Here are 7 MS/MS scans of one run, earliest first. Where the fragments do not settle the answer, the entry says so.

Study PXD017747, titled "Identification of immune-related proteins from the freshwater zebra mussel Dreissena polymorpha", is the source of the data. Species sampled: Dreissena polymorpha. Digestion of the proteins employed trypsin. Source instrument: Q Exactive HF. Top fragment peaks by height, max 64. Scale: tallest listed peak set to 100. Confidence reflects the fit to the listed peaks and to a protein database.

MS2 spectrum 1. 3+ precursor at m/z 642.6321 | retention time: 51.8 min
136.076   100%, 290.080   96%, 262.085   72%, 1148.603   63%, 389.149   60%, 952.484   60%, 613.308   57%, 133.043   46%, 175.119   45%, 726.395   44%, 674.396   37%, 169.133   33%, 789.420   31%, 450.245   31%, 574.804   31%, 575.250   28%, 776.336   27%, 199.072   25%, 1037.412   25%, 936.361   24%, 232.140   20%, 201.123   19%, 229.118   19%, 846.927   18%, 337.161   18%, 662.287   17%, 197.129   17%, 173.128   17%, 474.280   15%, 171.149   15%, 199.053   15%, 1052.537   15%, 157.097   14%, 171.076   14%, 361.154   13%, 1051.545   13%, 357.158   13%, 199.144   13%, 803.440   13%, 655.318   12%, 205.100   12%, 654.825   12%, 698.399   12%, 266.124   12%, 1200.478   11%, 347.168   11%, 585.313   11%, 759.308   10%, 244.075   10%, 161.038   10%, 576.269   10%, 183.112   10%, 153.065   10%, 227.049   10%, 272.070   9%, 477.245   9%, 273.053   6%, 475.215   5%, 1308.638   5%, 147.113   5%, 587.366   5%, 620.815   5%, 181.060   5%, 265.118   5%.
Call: C(+57.02)EVVEC(+57.02)PVYDSLKNGR selected as M+1
Est. probability: 0.99
Molecular formula: C80H129N23O28S2
Organism: Dreissena polymorpha
Annotated peaks:
133.04: a_1
136.08: Y immonium
169.13: int PV-CO
171.15: int VV-CO
173.13: int SL-CO
175.12: y_1
183.11: int SL-H2O
197.13: int PV
199.14: int VV
201.12: int SL
229.12: int EV
232.14: y_2
262.09: a_2
272.07: b_2-H2O
290.08: b_2
357.16: int C(+57.02)PV
361.15: a_3
389.15: b_3
474.28: y_4
475.22: int PVYD
574.80: y_10 2+
587.37: y_5
654.83: y_11 2+
674.40: y_6
789.42: y_7
952.48: y_8
1051.55: y_9
1148.60: y_10
1308.64: y_11

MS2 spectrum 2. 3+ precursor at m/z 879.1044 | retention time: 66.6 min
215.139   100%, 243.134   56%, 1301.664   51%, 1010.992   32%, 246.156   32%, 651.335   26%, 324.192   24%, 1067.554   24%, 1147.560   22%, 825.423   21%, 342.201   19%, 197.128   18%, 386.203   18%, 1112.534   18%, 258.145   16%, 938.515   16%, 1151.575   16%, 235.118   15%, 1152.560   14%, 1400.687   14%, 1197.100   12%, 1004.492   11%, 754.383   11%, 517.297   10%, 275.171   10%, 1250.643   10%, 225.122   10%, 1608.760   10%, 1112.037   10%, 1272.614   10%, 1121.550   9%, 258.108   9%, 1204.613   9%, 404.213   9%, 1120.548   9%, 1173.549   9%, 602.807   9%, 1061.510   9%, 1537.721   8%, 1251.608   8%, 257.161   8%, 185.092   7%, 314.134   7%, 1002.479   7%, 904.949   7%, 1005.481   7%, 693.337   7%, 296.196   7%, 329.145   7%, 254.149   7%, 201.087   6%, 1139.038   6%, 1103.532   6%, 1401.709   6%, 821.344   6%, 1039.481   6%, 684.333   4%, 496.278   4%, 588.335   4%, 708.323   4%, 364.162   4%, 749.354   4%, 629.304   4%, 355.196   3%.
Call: unknown

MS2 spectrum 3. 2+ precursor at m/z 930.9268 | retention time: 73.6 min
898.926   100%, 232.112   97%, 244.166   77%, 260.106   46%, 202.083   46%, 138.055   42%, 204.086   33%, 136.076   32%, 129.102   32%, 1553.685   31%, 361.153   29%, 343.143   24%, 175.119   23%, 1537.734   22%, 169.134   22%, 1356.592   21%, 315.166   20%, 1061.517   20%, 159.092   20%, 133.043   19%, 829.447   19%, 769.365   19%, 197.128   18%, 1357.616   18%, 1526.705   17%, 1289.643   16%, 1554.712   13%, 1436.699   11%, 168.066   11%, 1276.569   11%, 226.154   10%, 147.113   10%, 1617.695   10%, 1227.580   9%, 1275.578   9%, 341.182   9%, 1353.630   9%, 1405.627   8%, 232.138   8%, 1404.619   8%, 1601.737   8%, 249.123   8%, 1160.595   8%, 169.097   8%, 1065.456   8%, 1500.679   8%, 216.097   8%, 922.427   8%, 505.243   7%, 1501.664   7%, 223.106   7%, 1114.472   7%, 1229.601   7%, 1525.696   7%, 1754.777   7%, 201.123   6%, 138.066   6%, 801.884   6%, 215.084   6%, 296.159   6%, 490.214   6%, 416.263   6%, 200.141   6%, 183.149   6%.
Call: C(+57.02)VTFEVEQVIEM(+15.99)NPK with a sodium ion in place of a proton (+21.982 Da) (unlocalised)
Est. probability: 0.90
Annotated peaks:
129.10: y_1-H2O
133.04: a_1
147.11: y_1
226.15: y_2-H2O
232.11: a_2
244.17: y_2
260.11: b_2
341.18: y_3-NH3
343.14: b_3-H2O
361.15: b_3
490.21: b_4-H2O
505.24: y_4
898.93: precursor-CH4SO 2+
922.43: precursor-NH3 2+
1114.47: b_9
1227.58: b_10
1353.63: y_11
1356.59: b_11
1436.70: y_12-CH4SO
1500.68: y_12
1553.69: b_13-CH4SO
1601.74: y_13
1617.70: b_13

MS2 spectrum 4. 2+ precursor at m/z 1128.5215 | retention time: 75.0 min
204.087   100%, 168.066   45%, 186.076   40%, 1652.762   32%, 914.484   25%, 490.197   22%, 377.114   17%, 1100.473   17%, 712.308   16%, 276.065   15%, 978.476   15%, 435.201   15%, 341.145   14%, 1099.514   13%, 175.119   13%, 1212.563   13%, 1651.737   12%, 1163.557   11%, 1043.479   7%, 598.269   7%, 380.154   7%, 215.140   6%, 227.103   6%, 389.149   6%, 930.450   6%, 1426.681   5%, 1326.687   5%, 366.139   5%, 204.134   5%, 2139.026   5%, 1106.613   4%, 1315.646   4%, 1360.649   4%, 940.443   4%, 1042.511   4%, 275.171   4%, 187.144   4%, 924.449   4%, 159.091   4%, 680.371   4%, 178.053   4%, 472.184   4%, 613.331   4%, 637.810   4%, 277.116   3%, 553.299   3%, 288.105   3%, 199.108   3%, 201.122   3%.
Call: ITC(+57.02)DLPENVIC(+57.02)NINYC(+57.02)AGK selected as M+2
Est. probability: 0.90
Not ruled out: ITC(+57.02)DLPEN(+0.98)VIC(+57.02)NINYC(+57.02)AGK selected as M+1, 0.10
The extra dalton could be deamidation or an isotope peak.
Molecular formula: C94H152N26O32S3
Organism: Dreissena polymorpha
Annotated peaks under the best match:
187.14: a_2
204.13: y_2
215.14: b_2
275.17: y_3
435.20: y_4
472.18: b_4-H2O
490.20: b_4
598.27: y_5
712.31: y_6
940.44: y_16 2+
1212.56: y_10
1651.74: y_14

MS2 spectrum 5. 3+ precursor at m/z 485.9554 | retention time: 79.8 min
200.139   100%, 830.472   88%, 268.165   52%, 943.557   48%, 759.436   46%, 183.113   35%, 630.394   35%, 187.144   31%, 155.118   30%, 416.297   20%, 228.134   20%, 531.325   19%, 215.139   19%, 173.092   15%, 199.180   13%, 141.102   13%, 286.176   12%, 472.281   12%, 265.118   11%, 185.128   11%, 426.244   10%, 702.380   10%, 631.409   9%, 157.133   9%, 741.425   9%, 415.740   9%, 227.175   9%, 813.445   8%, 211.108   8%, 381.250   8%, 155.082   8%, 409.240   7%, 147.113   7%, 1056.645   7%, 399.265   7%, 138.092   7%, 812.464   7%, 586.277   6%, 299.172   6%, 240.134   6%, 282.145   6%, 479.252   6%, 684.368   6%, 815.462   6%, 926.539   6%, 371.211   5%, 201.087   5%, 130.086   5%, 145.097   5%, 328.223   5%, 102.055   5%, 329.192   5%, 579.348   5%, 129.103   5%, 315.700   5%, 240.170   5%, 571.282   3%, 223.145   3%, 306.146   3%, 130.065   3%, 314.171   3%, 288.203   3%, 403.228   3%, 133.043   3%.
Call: NLATLLAEVDRLK
Est. probability: 0.75
Annotated peaks:
102.06: E immonium
129.10: y_1-H2O
130.09: y_1-NH3
145.10: int AT-CO
147.11: y_1
155.08: int AT-H2O
157.13: int LA-CO
173.09: int AT
185.13: int LA
187.14: int TL-CO
199.18: int LL-CO
200.14: a_2
201.09: int AE
211.11: b_2-NH3
215.14: int TL
227.18: int LL
228.13: b_2
268.17: int LAT-H2O
282.15: b_3-NH3
286.18: int LAT
299.17: b_3
314.17: int LAE
315.70: y_5 2+
328.22: int TLL
415.74: y_7 2+
416.30: y_3
472.28: y_8 2+
531.33: y_4
579.35: y_10 2+
630.39: y_5
741.43: y_6-H2O
759.44: y_6
812.46: y_7-H2O
813.45: y_7-NH3
830.47: y_7
926.54: y_8-NH3
943.56: y_8
1056.65: y_9

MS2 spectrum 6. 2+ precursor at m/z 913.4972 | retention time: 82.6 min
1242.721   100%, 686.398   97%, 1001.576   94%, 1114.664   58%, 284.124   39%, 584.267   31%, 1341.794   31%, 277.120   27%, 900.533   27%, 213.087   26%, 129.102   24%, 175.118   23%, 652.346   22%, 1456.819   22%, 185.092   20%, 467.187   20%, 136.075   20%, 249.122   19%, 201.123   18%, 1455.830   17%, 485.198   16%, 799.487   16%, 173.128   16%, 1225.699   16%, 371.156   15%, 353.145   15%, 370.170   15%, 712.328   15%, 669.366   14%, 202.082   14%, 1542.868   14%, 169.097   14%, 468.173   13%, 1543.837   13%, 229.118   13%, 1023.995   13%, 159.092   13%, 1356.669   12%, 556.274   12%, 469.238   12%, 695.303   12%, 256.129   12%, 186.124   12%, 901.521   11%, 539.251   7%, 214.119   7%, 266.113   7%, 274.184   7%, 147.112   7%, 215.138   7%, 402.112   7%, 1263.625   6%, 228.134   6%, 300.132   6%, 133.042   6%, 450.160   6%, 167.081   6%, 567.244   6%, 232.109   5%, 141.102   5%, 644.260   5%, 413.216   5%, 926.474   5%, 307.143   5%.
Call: DPASNVQITTIPW(+15.99)IVR
Est. probability: 0.60
Not ruled out: DPASNVQITTIP(+15.99)WIVR, 0.10
The site of the modification is ambiguous.
Annotated peaks under the best match:
141.10: int PA-CO
159.09: W immonium
169.10: int PA
175.12: y_1
185.09: a_2
186.12: int NV-CO
202.08: int SN
213.09: b_2
214.12: int NV
215.14: int IT
228.13: int VQ
256.13: a_3
266.11: b_3-H2O
274.18: y_2
284.12: b_3
300.13: int PW(+15.99)
353.15: b_4-H2O
370.17: int PASN
371.16: b_4
413.22: int IPW(+15.99)
467.19: b_5-H2O
468.17: b_5-NH3
469.24: int PASNV
485.20: b_5
556.27: a_6
567.24: b_6-NH3
584.27: b_6
669.37: y_5-NH3
686.40: y_5
695.30: b_7-NH3
712.33: b_7
799.49: y_6
900.53: y_7
1001.58: y_8
1114.66: y_9
1225.70: y_10-NH3
1242.72: y_10
1341.79: y_11
1455.83: y_12
1542.87: y_13

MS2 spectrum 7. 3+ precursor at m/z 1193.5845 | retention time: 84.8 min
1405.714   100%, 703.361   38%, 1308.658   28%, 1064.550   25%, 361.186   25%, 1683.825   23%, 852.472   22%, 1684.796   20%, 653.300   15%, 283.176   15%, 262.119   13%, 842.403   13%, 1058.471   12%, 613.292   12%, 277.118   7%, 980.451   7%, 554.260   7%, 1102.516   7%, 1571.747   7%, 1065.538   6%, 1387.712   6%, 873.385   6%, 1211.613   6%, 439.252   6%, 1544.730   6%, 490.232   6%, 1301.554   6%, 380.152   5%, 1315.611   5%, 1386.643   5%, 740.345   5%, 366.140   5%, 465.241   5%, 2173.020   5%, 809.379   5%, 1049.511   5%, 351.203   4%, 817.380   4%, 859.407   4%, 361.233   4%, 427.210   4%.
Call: VNFEPGKSQN(+0.98)GFYKGEFELPPFPDFGTWTIK selected as M+1
Est. probability: 0.85
Molecular formula: C171H237N37O48
Organism: Dreissena polymorpha
Annotated peaks:
262.12: int NF
277.12: int FE
283.18: int PGK
361.19: b_3
490.23: b_4
554.26: int PPFPD
613.29: int PGKSQN(+0.98)
703.36: y_12 2+
842.40: b_8-NH3
852.47: y_7
1064.55: y_9
1102.52: b_10
1211.61: y_10
1308.66: y_11
1387.71: y_12-H2O
1405.71: y_12
1544.73: y_27 2+
2173.02: b_19